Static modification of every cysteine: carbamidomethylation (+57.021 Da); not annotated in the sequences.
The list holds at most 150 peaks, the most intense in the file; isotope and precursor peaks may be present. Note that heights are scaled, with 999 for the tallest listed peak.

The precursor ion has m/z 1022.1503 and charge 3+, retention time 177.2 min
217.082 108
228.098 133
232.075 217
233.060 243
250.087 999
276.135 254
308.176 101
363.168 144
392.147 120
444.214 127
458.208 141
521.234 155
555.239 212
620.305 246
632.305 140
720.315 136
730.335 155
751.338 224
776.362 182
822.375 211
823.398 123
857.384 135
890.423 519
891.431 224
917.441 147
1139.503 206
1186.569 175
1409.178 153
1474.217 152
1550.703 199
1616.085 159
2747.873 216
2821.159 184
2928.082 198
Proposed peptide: FQSSAVMALQEASEAYLVGLFEDTNLCA [probable]
Molecular formula: C134H206N32O46S2
Calculated monoisotopic mass: 3063.4205 Da
Mass error: +2.8 ppm
Intensity explained: 46%
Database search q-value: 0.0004
Explained peaks:
mz,ion
250.087,y2
276.135,b2
620.305,b6
751.338,b7
232.075,y2-H2O
822.375,b8
1139.503,y10
1550.703,b15
521.234,b5
917.441,b9-H2O
363.168,b3
392.147,int. FED
217.082,int. SE

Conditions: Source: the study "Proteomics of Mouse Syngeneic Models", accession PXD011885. The sample derives from Mus musculus. Sample details: strain: A20; tumor type: B cell lymphoma; extract: membrane-enriched fraction. Digestion was done with trypsin. The fragmentation method was HCD, and the measurements were made on Q Exactive.